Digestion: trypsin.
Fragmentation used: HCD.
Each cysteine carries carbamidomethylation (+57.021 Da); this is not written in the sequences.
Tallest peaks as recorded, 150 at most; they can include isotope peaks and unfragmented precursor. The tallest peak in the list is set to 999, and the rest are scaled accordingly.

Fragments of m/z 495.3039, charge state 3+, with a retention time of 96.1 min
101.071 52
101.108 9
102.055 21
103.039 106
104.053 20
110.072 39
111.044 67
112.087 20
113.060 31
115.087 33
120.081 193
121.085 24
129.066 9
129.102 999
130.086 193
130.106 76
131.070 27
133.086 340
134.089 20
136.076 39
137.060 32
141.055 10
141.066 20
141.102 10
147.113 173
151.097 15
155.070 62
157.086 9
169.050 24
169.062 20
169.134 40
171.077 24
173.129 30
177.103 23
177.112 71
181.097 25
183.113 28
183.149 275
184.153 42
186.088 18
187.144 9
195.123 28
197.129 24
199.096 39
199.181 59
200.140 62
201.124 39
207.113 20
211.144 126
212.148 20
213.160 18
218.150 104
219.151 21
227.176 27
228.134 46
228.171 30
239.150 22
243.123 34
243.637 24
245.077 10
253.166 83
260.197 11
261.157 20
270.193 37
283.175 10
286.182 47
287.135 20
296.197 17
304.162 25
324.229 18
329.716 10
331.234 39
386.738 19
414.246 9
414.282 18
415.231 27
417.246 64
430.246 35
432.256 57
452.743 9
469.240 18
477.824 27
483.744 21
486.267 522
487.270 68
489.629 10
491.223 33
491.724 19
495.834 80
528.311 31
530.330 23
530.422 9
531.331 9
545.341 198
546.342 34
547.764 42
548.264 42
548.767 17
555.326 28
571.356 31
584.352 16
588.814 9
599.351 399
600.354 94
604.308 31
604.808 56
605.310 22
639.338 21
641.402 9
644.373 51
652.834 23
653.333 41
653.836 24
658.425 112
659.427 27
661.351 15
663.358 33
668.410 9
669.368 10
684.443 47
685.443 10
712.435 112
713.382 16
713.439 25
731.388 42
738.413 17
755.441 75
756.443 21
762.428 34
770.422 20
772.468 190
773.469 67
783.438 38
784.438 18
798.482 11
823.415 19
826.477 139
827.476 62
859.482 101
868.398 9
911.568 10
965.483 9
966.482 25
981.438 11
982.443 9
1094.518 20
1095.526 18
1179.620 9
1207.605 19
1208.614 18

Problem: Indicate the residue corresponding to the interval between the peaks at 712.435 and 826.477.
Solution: Gap 114.042: asparagine (N), residue mass 114.043.

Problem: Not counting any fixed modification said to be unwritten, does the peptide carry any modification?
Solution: None.

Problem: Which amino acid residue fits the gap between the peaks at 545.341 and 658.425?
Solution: Peak-to-peak difference 113.084; matches leucine or isoleucine (L/I), residue mass 113.084.

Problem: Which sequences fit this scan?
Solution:
* LRTDLLNIIREK - 99%

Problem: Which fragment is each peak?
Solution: y1-H2O = 129.102; b4 = 486.267; b5 = 599.351; y4 = 545.341; y1-NH3 = 130.086; y6 = 772.468; y1 = 147.113; b7 = 826.477; b6 = 712.435; y5 = 658.425; b5 isotope = 600.354; b2-NH3 = 253.166; y1-H2O isotope = 130.106; y6-NH3 = 755.441; b4 isotope = 487.270; y6 isotope = 773.469; b7 isotope = 827.476; y3 = 432.256; a6 = 684.443; b2 = 270.193; y4 isotope = 546.342; y4-NH3 = 528.311; a5 = 571.356; y3-NH3 = 415.231; y5 isotope = 659.427; b6 isotope = 713.439; b4 2+ = 243.637; immonium E = 102.055; y6-NH3 isotope = 756.443; immonium R-NH3 = 112.087; y6 2+ = 386.738; b4-NH3 = 469.240; a7 = 798.482; a6 isotope = 685.443; y5 2+ = 329.716; precursor-NH3 3+ = 489.629; y3-H2O = 414.246; y5-NH3 = 641.402; immonium K = 101.108

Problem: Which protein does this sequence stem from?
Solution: Telomeric repeat-binding factor 2 (Terf2, O35144), residues 236 to 247.

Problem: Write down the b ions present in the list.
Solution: b2, b4, b5, b6 and b7.

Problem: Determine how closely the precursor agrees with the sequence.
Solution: Theory gives m/z 495.3033; the error is then +1.1 ppm.

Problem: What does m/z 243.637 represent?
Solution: Ion: b4 2+. m/z: 243.637. Corresponds to the first 4 residues (LRTD), charge 2+.